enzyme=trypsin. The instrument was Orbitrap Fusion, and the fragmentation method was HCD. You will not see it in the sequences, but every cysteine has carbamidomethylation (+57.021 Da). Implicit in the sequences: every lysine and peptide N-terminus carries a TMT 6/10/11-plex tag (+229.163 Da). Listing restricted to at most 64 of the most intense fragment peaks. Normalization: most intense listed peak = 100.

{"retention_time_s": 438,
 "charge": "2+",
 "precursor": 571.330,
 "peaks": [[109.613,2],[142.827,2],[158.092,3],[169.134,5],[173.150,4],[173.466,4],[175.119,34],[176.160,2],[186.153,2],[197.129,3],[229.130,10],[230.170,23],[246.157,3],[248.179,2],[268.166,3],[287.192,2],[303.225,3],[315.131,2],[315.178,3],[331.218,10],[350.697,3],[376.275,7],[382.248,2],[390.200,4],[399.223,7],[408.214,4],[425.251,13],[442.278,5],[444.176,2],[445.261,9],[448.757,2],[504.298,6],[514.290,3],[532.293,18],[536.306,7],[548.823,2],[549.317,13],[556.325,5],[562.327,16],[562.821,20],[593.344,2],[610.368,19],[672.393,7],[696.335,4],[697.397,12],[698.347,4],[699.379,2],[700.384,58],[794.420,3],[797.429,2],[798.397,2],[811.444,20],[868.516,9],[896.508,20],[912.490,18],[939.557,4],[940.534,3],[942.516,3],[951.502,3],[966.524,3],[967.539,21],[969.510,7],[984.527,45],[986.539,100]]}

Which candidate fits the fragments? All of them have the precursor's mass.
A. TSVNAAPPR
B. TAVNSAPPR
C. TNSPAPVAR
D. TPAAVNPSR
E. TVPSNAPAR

The answer is C. Count the b and y ions that match: 4 for A, 4 for B, 13 for C, 4 for D and 6 for E.

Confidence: 99%
What each peak is: {"158.092": "y1-NH3", "169.134": "internal PV-CO", "175.119": "y1", "197.129": "internal PV", "229.130": "y2-NH3", "230.170": "tag ion", "246.157": "y2", "268.166": "internal APV", "303.225": "a1", "331.218": "b1", "425.251": "y4-NH3", "442.278": "y4", "445.261": "b2", "504.298": "a3", "532.293": "b3", "562.327": "parent-H2O²⁺", "562.821": "parent-NH3²⁺", "593.344": "y6-NH3", "610.368": "y6", "672.393": "a5", "697.397": "y7", "700.384": "b5", "794.420": "y8-NH3", "797.429": "b6", "811.444": "y8", "868.516": "a7", "896.508": "b7", "967.539": "b8"}